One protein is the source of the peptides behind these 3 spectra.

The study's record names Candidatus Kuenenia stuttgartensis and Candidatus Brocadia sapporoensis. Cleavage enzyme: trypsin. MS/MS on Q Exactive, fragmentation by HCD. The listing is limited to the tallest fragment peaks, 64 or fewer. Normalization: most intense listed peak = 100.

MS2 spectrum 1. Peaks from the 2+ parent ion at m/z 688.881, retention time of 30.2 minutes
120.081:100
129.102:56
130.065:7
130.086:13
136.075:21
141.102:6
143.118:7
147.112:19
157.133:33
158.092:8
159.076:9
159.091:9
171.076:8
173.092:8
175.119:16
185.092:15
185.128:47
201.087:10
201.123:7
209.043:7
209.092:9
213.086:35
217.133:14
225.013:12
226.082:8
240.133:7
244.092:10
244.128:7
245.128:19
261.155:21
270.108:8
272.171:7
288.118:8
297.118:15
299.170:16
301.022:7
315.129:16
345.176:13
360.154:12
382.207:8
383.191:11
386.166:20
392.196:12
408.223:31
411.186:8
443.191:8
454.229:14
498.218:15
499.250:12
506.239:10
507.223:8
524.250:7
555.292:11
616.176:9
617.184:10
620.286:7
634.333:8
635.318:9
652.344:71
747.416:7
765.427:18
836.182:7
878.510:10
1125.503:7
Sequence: IAENALLPFFNK
Match confidence: almost certain
Explained peaks: imm. F (120.081); y1-H2O (129.102); y1-NH3 (130.086); y1 (147.112); a2 (157.133); int(AE-CO) (173.092); b2 (185.128); int(AE) (201.087); int(PF-CO) (217.133); int(EN-H2O) (226.082); int(EN) (244.092); y2-NH3 (244.128); int(PF) (245.128); y2 (261.155); int(AEN-H2O) (297.118); int(NAL) (299.170); int(AEN) (315.129); int(AENA) (386.166); int(PFF) (392.196); y3 (408.223); b4-NH3 (411.186); b5 (499.250); int(PFFN) (506.239); y4 (555.292); y5-NH3 (635.318); y5 (652.344); y6 (765.427); y7 (878.510)

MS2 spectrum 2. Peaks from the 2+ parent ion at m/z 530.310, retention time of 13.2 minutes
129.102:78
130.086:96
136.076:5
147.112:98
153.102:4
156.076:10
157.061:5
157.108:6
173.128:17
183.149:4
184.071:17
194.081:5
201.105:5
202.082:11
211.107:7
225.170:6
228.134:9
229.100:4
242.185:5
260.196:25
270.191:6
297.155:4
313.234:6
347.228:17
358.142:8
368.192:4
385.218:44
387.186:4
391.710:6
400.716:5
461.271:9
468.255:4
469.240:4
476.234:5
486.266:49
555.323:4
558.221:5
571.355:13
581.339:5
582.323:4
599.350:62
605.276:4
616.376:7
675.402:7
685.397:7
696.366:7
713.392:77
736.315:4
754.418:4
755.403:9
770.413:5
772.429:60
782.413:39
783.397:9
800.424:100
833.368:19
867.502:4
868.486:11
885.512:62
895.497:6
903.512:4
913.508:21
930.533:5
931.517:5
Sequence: RLDTLNSLK
Match confidence: almost certain
Explained peaks: y1-H2O (129.102); y1-NH3 (130.086); y1 (147.112); int(NS-H2O) (184.071); int(NS) (202.082); int(LN) (228.134); y2-H2O (242.185); y2 (260.196); b2 (270.191); y3 (347.228); b3-NH3 (368.192); b3 (385.218); b7-H2O^2+ (391.710); b7^2+ (400.716); y4 (461.271); b4-H2O (468.255); b4-NH3 (469.240); b4 (486.266); a5 (571.355); b5-H2O (581.339); b5-NH3 (582.323); b5 (599.350); y6 (675.402); a6 (685.397); b6-NH3 (696.366); b6 (713.392); a7 (772.429); b7-H2O (782.413); b7-NH3 (783.397); b7 (800.424); a8 (885.512); b8-H2O (895.497); y8 (903.512); b8 (913.508)

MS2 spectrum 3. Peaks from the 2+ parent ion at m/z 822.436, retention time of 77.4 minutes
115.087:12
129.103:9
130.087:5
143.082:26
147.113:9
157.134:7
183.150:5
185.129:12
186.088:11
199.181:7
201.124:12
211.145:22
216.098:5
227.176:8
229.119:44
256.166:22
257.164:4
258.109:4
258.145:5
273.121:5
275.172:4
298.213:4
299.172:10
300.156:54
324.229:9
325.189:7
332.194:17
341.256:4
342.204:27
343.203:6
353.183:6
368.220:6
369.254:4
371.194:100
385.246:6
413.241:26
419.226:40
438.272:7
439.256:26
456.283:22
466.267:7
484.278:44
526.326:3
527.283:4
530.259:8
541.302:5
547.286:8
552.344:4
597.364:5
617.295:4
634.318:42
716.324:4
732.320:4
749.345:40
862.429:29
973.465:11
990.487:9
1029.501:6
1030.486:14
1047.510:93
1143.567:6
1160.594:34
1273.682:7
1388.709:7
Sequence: AAIDLLGQIDSQSGQK
Match confidence: almost certain
Explained peaks: a2 (115.087); y1-H2O (129.103); y1-NH3 (130.087); b2 (143.082); y1 (147.113); int(AI-CO) (157.134); int(AI) (185.129); int(GQ) (186.088); int(LL-CO) (199.181); int(ID-CO) (201.124); int(SQ) (216.098); int(LL) (227.176); int(ID) (229.119); b3 (256.166); y2-H2O (257.164); y2-NH3 (258.145); int(QSG) (273.121); y2 (275.172); int(LGQ) (299.172); int(AID) (300.156); y3 (332.194); int(IDL) (342.204); b4-H2O (353.183); b4 (371.194); int(AIDL) (413.241); y4 (419.226); a5 (456.283); b5-H2O (466.267); b5 (484.278); y5-NH3 (530.259); y5 (547.286); b6 (597.364); y6-NH3 (617.295); y6 (634.318); y7-NH3 (732.320); y7 (749.345); y8 (862.429); y9-NH3 (973.465); y9 (990.487); y10-H2O (1029.501); y10-NH3 (1030.486); y10 (1047.510); y11-NH3 (1143.567); y11 (1160.594); y12 (1273.682); y13 (1388.709)

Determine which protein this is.
Hemerythrin-like domain-containing protein (KsCSTR_33310, Q1Q4G9, Kuenenia stuttgartiensis).

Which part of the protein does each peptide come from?
AAIDLLGQIDSQSGQK (14-29), RLDTLNSLK (30-38), IAENALLPFFNK (78-89).

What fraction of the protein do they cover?
The sequence coverage is 37 of 132 residues, equal to 28%.